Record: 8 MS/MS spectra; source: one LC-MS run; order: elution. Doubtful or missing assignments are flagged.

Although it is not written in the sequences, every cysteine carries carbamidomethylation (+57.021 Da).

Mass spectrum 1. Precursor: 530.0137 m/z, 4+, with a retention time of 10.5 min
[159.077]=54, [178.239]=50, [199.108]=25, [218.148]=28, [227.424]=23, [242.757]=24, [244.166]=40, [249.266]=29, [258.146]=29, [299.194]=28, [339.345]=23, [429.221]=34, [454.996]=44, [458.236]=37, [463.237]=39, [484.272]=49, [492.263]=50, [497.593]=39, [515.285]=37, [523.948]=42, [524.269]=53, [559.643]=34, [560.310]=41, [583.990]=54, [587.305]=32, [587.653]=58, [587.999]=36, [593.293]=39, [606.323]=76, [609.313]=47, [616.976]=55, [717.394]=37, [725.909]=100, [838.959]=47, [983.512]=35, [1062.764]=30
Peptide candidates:
1) SATT[+79.9663]PEPNKKPENKPAEAK (confidence 75%)
2) SAT[+79.9663]TPEPNKKPENKPAEAK (confidence 10%)
The site of the modification is ambiguous.
What each peak is for the first candidate:
y13++: 725.909
b2: 159.077
y9++: 492.263
y13+++: 484.272
y15++: 838.959
y13-NH3++: 717.394
y5: 515.285
y9: 983.512
y15+++: 559.643
y5++: 258.146
y2: 218.148

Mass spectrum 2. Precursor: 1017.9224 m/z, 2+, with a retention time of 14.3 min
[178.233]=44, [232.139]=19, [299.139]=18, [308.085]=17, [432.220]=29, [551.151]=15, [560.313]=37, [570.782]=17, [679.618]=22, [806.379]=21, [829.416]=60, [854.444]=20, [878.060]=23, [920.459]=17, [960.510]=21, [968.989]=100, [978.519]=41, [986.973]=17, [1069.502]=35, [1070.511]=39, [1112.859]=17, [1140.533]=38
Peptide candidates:
1) YYGGGGGGGAAGGGS[+79.9663]PGDKAEGR (confidence 90%)
What each peak is:
y8: 829.416
y12-H3PO4 isotope: 1070.511
y13-H3PO4: 1140.533
y5: 560.313
y12-H3PO4: 1069.502
y4: 432.220
y2: 232.139
a2: 299.139
y13-H3PO4++: 570.782

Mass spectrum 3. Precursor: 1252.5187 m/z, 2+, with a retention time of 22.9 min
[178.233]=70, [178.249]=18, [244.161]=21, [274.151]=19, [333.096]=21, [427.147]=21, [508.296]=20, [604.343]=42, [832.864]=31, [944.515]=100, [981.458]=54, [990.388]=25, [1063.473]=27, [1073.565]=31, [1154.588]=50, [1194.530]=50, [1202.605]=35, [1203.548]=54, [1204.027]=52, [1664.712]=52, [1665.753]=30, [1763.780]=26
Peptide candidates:
1) EGEEPTVYS[+79.9663]DDEEPKDETARK (confidence 80%)
2) EGEEPT[+79.9663]VYSDDEEPKDETARK (confidence 10%)
The site of the modification is ambiguous.
What each peak is for the first candidate:
y8: 944.515
precursor-H3PO4++: 1203.548
y17-H3PO4++: 981.458
y14-H3PO4: 1664.712
y5: 604.343
y10: 1202.605
y9: 1073.565
y14-H3PO4++: 832.864
y15-H3PO4: 1763.780
b4-H2O: 427.147

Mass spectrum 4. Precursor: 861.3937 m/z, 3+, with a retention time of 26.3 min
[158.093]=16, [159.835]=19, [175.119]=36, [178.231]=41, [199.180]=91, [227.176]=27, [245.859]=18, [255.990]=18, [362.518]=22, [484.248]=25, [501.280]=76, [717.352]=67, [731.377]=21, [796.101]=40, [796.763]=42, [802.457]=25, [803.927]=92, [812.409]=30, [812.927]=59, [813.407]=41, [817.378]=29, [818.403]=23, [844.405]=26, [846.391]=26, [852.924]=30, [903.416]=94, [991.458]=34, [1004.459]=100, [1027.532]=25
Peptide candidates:
1) IISS[+79.9663]HGCKVDNSSLTGESEPQTR (confidence 30%)
2) IISSHGCKVDNS[+79.9663]SLTGESEPQTR (confidence 20%)
3) IIS[+79.9663]SHGCKVDNSSLTGESEPQTR (confidence 20%)
4) IISSHGCKVDNSS[+79.9663]LTGESEPQTR (confidence 20%)
The site of the modification is ambiguous.
What each peak is for the first candidate:
y9: 1004.459
y8: 903.416
a2: 199.180
y4: 501.280
y6: 717.352
y1: 175.119
b2: 227.176
y7: 846.391
y4-NH3: 484.248
y1-NH3: 158.093

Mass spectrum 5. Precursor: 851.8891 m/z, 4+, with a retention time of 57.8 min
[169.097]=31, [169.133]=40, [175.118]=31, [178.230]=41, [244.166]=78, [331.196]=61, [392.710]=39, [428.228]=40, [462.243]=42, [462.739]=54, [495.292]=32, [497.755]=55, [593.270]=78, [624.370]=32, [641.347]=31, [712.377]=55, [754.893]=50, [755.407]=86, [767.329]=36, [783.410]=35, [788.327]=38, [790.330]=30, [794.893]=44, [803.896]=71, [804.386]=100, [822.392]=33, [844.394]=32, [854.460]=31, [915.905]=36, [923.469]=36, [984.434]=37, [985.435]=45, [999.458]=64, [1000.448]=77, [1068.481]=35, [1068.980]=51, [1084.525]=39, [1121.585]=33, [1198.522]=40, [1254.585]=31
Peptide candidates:
1) RPAASSAAAAS[+79.9663]AAASSPAGGGGEAQELLEHCGVCR (confidence 50%)
2) RPAASSAAAASAAASS[+79.9663]PAGGGGEAQELLEHCGVCR (confidence 5%)
The site of the modification is ambiguous.
What each peak is for the first candidate:
b12-H3PO4++: 497.755
b8: 712.377
b11-H3PO4++: 462.243
y6: 788.327
b11-H3PO4: 923.469
b9: 783.410
y10-H2O: 1254.585
b10: 854.460
y1: 175.118
b7: 641.347

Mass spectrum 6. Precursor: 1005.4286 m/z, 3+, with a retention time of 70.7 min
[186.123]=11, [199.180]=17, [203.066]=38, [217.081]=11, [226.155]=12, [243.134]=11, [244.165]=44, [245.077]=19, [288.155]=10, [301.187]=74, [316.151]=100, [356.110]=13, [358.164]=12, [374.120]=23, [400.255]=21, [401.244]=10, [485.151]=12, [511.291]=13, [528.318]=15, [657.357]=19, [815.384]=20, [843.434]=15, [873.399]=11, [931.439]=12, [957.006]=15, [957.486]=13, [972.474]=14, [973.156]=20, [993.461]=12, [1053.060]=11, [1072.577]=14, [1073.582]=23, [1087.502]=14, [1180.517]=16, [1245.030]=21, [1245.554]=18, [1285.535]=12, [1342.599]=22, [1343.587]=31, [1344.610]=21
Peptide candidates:
1) SDLIEDEELEDTGKGS[+79.9663]EDEWEQVGPK (confidence 85%)
2) SDLIEDEELEDT[+79.9663]GKGSEDEWEQVGPK (confidence 5%)
The site of the modification is ambiguous.
What each peak is for the first candidate:
b3: 316.151
y3: 301.187
y2: 244.165
b2: 203.066
internal EDE: 374.120
y12-H3PO4: 1342.599
y4: 400.255
internal ED: 245.077
y6: 657.357
y5: 528.318
y7: 843.434
y9: 1087.502
y8: 972.474
internal EDE-H2O: 356.110
y5-NH3: 511.291
internal IED: 358.164
y18-H3PO4++: 993.461
y2-H2O: 226.155
internal GK: 186.123
internal DT: 217.081
internal IE: 243.134
a3: 288.155

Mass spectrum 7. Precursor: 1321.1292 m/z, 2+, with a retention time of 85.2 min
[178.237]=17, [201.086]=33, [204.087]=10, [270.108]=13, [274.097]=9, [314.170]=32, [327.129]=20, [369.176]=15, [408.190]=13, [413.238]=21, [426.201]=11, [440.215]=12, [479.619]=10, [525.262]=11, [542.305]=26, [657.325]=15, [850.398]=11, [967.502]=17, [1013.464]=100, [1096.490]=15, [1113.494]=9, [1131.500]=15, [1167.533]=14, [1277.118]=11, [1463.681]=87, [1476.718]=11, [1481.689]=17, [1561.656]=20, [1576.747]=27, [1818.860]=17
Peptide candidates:
1) GPGDVVSIEILPGAAAT[+79.9663]PSGDDAQAPR (confidence 90%)
What each peak is:
y10: 1013.464
y16-H3PO4: 1463.681
internal DVV: 314.170
y17-H3PO4: 1576.747
y5: 542.305
b4: 327.129
y16: 1561.656
b10: 967.502
y11-H3PO4: 1096.490
internal PGDV: 369.176
y6: 657.325
y12-H3PO4: 1167.533
b5-H2O: 408.190
internal PGD: 270.108
b6: 525.262
b5: 426.201

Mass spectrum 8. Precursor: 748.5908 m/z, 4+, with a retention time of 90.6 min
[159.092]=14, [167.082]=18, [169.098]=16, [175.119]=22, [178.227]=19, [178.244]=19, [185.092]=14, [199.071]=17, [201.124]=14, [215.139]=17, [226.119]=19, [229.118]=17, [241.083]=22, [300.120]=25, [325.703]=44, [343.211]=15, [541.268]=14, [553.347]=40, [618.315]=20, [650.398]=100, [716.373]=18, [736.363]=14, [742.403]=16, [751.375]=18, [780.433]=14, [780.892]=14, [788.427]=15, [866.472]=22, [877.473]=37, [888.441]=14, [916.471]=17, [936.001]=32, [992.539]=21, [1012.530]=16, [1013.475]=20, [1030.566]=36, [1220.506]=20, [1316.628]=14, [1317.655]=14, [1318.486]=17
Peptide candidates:
1) KTSFDQDS[+79.9663]DVDIFPSDFTSEPPALPR (confidence 35%)
2) KTS[+79.9663]FDQDSDVDIFPSDFTSEPPALPR (confidence 30%)
3) KT[+79.9663]SFDQDSDVDIFPSDFTSEPPALPR (confidence 20%)
The site of the modification is ambiguous.
What each peak is for the first candidate:
y6: 650.398
y6++: 325.703
y5: 553.347
internal PSD: 300.120
y1: 175.119
y8: 866.472
b11-H3PO4: 1220.506
b11: 1318.486
b3++: 159.092
y14++: 780.892

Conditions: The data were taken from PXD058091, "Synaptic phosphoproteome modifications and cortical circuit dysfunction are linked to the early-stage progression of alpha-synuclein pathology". This sample is of Mus musculus origin. Experimental condition: strain: C57; material: sensorimotor cortex homogenate; treatment: monomeric alpha-synuclein (control); time: 3 months post-injection; extract: phosphopeptide enrichment (PolyMAC). Enzyme used for proteolysis: trypsin. MS2 spectra: HCD, acquired on Orbitrap Fusion Lumos.